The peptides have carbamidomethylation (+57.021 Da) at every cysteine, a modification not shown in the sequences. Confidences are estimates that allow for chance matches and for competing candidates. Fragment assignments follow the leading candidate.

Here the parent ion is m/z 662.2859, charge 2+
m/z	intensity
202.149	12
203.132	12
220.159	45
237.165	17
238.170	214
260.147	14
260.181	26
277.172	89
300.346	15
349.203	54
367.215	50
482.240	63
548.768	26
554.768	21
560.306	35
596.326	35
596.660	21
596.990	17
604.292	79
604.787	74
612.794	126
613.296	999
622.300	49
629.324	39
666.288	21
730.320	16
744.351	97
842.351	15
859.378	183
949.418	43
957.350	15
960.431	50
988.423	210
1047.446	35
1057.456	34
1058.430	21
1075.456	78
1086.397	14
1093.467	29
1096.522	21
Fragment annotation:
238.170  y2 +SK[+4.0251]
367.215  y3 +E
482.240  y4 +D
277.172  b2 +R[+6.0201]N
560.306  b4 +PW
957.350  b7 +S[+79.9663]DD
1086.397  b8 +E
220.159  y2-H2O
349.203  y3-H2O
666.288  y6-H3PO4
949.418  y8-H3PO4
260.147  b2-NH3
629.324  b5-H3PO4
744.351  b6-H3PO4
859.378  b7-H3PO4
988.423  b8-H3PO4
1075.456  b9-H3PO4
613.296  precursor-H3PO4 2+
Candidates, best first:
1. R[+6.0201]NPWS[+79.9663]DDESK[+4.0251] 99%
Chemical formula: C45[13C]6H73[2H]4N16O23P; Calculated monoisotopic mass: 1322.5537 Da; Intensity explained: 75%; Precursor neutral mass: 1322.557 Da; Stretches of unproven order: R1-N2, P3-W4, S5-D6, S9-K10

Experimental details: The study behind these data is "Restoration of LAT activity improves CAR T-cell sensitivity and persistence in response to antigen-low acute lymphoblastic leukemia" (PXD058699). The sample was sourced from Homo sapiens. The sample: strain: Jurkat (CD22BBz CAR clone) co-incubated with NALM6; material: cells; time: 15 min co-incubation; extract: phosphopeptides (TiO2 and Fe-NTA enrichment); fraction: high pH fraction 6. The proteins underwent trypsin digestion. Run on Q Exactive HF-X, fragmented with HCD.